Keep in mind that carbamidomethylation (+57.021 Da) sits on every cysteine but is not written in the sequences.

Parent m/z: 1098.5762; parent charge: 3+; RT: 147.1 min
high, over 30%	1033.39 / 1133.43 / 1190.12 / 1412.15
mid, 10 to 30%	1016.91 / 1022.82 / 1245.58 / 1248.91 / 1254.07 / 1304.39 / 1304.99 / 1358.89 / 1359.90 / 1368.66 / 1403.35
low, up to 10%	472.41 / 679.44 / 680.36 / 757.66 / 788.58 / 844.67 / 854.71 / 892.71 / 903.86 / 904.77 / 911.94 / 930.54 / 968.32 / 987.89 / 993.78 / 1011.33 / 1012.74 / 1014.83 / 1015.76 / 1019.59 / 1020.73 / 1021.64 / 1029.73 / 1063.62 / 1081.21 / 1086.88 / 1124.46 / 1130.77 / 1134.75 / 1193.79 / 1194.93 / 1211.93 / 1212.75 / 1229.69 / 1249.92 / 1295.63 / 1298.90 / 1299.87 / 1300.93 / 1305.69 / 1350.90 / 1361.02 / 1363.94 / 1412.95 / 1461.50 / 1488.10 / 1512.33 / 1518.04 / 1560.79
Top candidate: DLSGVSQTQISLPFISAGEN[Deamidated]GPLHLEVNLTR
Confidence: 80%
Could also be: DLSGVSQTQISLPFISAGENGPLHLEVN[Deamidated]LTR 5%
Assignments (top candidate):
mz,ion
472.41,b5
788.58,b8
844.67,y7
854.71,y16 2+
1012.74,b10-NH3
1016.91,y29-H2O 3+
1022.82,y29 3+
1029.73,b10
1033.39,y19 2+
1133.43,y21 2+
1190.12,y22 2+
1211.93,b12-H2O
1229.69,b12
1248.91,y11
1249.92,y11 isotope
1254.07,y23 2+
1304.39,y24 2+
1363.94,y12
1368.66,y25 2+
1412.15,y26 2+
1461.50,y27 2+

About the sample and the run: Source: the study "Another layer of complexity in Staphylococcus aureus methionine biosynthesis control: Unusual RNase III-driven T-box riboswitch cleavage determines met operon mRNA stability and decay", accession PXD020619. Sample species: Staphylococcus aureus subsp. aureus str. Newman. Conditions of this sample: strain: Newman; material: cells; medium: chemically defined medium without methionine; treatment: methionine addition after methionine deprivation; dose: 10 mM methionine; time: 60 min after methionine addition; method: Orbitrap Elite, label-free. Proteolytic enzyme: trypsin. Ion dissociation was performed by CID. Fragment m/z values are accurate only to about 0.5.